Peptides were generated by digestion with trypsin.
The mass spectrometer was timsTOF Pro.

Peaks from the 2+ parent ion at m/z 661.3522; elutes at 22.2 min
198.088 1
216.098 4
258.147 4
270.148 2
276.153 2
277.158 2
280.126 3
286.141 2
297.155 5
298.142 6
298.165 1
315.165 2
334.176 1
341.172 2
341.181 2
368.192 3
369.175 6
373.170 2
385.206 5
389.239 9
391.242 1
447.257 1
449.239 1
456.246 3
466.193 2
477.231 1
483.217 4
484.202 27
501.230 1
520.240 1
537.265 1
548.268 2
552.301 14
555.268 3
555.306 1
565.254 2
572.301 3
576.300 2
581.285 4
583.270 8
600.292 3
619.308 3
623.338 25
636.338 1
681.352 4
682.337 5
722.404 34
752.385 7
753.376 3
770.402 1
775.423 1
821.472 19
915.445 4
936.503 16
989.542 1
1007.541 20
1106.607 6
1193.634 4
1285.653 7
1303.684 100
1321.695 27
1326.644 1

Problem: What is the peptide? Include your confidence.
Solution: QSVADVVAYIEK [near certain, 99%]

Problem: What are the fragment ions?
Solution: 276.153 is y2 +EK, 389.239 is y3 +I, 552.301 is y4 +Y, 623.338 is y5 +A, 722.404 is y6 +V, 821.472 is y7 +V, 936.503 is y8 +D, 1007.541 is y9 +A, 1106.607 is y10 +V, 1193.634 is y11 +S, 216.098 is b2 +QS, 315.165 is b3 +V, 501.230 is b5 +AD, 600.292 is b6 +V, 770.402 is b8 +VA, 258.147 is y2-18, 198.088 is b2-18, 297.155 is b3-18, 298.142 is b3-17, 368.192 is b4-18, 369.175 is b4-17, 483.217 is b5-18, 484.202 is b5-17, 583.270 is b6-17, 681.352 is b7-18, 682.337 is b7-17, 752.385 is b8-18, 753.376 is b8-17, 915.445 is b9-18, 572.301 is a6, 1321.695 is p, 286.141 is VAD internal, 334.176 is VAY internal, 373.170 is SVAD internal, 385.206 is VADV internal, 447.257 is VAYI internal, 477.231 is AYIE internal

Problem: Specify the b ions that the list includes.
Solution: b2, b3, b5, b6 and b8.

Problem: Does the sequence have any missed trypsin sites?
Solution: None.

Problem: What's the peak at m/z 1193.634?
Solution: mz=1193.634; ion=y11; description=the last 11 residues (SVADVVAYIEK), charge 1+